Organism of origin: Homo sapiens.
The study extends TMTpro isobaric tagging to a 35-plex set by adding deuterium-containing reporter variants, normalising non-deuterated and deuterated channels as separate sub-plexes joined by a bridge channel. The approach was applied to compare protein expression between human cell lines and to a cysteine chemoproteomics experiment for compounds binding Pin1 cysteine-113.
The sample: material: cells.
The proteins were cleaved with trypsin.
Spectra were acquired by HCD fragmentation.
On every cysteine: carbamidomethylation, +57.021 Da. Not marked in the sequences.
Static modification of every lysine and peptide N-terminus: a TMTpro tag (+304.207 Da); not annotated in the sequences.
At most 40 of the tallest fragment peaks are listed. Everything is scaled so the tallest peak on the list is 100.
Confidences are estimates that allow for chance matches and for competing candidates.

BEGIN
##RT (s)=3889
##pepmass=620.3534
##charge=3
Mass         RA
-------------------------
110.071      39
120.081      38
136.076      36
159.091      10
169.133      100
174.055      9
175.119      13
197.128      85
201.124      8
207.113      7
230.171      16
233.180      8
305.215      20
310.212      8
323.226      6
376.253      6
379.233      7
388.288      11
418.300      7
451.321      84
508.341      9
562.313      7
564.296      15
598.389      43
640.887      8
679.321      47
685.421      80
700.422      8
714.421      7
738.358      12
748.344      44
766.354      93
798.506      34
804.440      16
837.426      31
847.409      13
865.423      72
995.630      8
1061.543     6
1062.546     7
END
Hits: {"GSDDSVPVISFK": "99%"}
Mods: only the fixed ones
Chemical formula: C71[13C]14H137N15[15N]4O26
Precursor error: +2.7 ppm
Share of listed intensity explained: 78%
Backbone bonds with an ion: 8 of 11
Precursor neutral mass: 1858.038 Da
Residues the ladder does not order: G1-D3, P7-V8
Annotated peaks: y1 451.32, y2 598.39, y3 685.42, y4 798.51, b3 564.30, b4 679.32, b5 766.35, b6 865.42, b8 1061.54, b5-H2O 748.34, b6-H2O 847.41, a5 738.36, a6 837.43, internal-VP-CO 169.13, internal-VP 197.13, internal-IS 201.12, internal-PVI 310.21, F immonium 120.08, whole tag 305.22, b8 isotope 1062.55